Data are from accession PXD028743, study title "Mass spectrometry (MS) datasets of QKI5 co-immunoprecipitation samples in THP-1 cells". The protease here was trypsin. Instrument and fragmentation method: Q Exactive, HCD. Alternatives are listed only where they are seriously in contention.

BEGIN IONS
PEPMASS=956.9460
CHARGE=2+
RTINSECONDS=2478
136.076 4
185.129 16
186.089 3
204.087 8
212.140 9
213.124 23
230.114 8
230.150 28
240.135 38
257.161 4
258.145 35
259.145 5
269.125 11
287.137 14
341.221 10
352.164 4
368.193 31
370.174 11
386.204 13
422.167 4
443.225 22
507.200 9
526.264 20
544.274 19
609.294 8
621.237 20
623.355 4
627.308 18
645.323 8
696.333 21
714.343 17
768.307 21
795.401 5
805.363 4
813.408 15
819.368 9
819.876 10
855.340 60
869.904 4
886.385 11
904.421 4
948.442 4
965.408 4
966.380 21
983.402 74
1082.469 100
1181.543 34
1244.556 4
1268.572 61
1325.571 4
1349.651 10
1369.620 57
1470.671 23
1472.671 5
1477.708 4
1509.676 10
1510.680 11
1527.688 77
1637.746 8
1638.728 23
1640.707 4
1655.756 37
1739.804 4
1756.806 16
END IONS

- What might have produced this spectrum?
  {"[Carbamidomethyl]-VTQGTTSVVQSFNRGDC[Carbamidomethyl]": 0.90}

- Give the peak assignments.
  int. QG 186.089, int. TQ 230.114, a2 230.150, b2-H2O 240.135, b2 258.145, int. TQG-H2O 269.125, int. TQG 287.137, b3-H2O 368.193, b3 386.204, b4 443.225, y4 507.200, b5-H2O 526.264, b5 544.274, y5 621.237, b6-H2O 627.308, b6 645.323, b7-H2O 714.343, y6 768.307, b8-H2O 813.408, y15-H2O^2+ 819.368, y15-H2O^2+ isotope 819.876, y7 855.340, y16-H2O^2+ 869.904, p-NH3^2+ 948.442, y8-NH3 966.380, y8 983.402, y9 1082.469, y10 1181.543, y11 1268.572, y12 1369.620, y13 1470.671, y14-H2O 1509.676, y14-H2O isotope 1510.680, y14 1527.688, y15-H2O 1637.746, y15-NH3 1638.728, y15 1655.756, y16 1756.806

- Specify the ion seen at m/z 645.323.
  m/z 645.323: b6, the first 6 residues (VTQGTT), charge 1+.

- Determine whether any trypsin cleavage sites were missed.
  Yes, 1; the enzyme did not cut after R14.